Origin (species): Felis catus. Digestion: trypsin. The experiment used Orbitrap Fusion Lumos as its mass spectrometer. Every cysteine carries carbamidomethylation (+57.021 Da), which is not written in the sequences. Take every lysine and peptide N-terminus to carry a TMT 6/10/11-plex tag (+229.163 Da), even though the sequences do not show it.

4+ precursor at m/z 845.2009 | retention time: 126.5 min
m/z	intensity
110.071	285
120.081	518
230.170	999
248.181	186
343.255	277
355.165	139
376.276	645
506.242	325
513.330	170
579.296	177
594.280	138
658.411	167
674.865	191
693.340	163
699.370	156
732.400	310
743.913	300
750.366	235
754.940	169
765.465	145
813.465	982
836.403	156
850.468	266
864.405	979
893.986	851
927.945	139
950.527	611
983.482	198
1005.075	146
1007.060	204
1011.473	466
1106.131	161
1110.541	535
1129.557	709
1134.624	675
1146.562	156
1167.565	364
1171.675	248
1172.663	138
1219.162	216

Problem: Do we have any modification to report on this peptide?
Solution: None to report.

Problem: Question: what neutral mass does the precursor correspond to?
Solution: 3376.774 Da = 4 × (m/z − 1.00728).

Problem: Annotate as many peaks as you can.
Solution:
376.28	y1 +K
699.37	y3 +CY
1129.56	y7
743.91	y8^2+ +K
850.47	y10^2+ +NV
893.99	y11^2+ +S
950.53	y12^2+ +I
1007.06	y13^2+ +I
1134.62	y16^2+ +GPT
579.30	b3 +GYE
693.34	b4 +N
750.37	b5 +G
864.41	b6 +N
1011.47	b7 +F
1110.54	b8 +V
1167.57	b9 +G
983.48	a7
658.41	int(SNVK)
120.08	F immonium
230.17	intact tag

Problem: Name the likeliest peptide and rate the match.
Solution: GYENGNFVGPTIISNVKPTMTCYK, 99%

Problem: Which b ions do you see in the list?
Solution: b3, b4, b5, b6, b7, b8 and b9.